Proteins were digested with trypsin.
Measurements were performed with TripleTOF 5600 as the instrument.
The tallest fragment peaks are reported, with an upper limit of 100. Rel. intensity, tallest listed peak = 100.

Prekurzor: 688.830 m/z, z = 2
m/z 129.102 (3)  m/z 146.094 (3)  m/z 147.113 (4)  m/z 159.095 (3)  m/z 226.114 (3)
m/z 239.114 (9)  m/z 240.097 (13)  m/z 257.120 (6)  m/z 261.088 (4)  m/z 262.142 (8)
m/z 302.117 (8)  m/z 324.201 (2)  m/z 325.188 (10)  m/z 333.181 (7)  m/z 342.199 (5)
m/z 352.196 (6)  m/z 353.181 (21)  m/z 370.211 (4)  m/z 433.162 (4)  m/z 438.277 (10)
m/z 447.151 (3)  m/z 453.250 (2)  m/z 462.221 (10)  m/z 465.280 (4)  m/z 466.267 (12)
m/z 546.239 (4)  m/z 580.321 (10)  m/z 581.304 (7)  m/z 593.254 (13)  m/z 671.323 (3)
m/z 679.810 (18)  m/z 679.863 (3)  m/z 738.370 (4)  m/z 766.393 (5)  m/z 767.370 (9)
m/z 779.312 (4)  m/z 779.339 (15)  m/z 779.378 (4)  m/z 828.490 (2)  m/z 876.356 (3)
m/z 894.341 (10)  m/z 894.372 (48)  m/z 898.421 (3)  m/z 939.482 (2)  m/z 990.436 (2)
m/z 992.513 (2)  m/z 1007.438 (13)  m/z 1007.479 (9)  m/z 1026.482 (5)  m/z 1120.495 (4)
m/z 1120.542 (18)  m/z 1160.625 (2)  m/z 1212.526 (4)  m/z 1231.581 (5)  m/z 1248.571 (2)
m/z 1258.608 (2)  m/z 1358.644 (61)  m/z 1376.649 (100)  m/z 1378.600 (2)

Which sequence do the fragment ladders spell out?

For the precursor at m/z 688.830 in charge state 2+, the neutral mass is 1375.645 Da.

y series, reading in from the C-terminus, initial value water plus a proton (19.018):
y1 147.113: +128.095 = K
y2 262.142: +115.029 = D
y3 333.181: +71.039 = A
y4 462.221: +129.040 = E
y5 593.254: +131.033 = M
y6 779.339: +186.085 = W
y7 894.372: +115.033 = D
y8 1007.438: +113.066 = L/I
y9 1120.542: +113.104 = L/I
Last y ion to whole peptide (MH+): 256.11 = possibly Q + Q

b series (read from the N-terminus; start 1.007, a proton):
b2 257.120: +256.113 = possibly Q + Q
b3 370.211: +113.091 = L/I

That gives <256.113>LLDWMEADK; these steps do not settle the rest. I and L are not distinguished.

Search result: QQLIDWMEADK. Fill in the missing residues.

256.113: QQ, 256.117 by calculation
The whole peptide comes to 1375.644 Da, against 1375.645 measured.

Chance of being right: 0.99
Peak annotations: {"1376.649": "precursor", "894.372": "y7", "353.181": "b3-NH3", "1120.542": "y9", "779.339": "y6", "593.254": "y5", "1007.438": "y8", "240.097": "b2-NH3", "466.267": "b4-NH3", "462.221": "y4", "239.114": "b2-H2O", "767.370": "b6-NH3", "302.117": "int. DW", "262.142": "y2", "581.304": "b5-NH3", "333.181": "y3", "352.196": "b3-H2O", "257.120": "b2", "766.393": "b6-H2O", "1231.581": "y10-NH3", "1026.482": "b8-H2O", "370.211": "b3", "465.280": "b4-H2O", "147.113": "y1", "1212.526": "b10-H2O", "546.239": "int. IDWM", "129.102": "y1-H2O", "876.356": "y7-H2O", "898.421": "b7-NH3", "990.436": "y8-NH3", "1248.571": "y10"}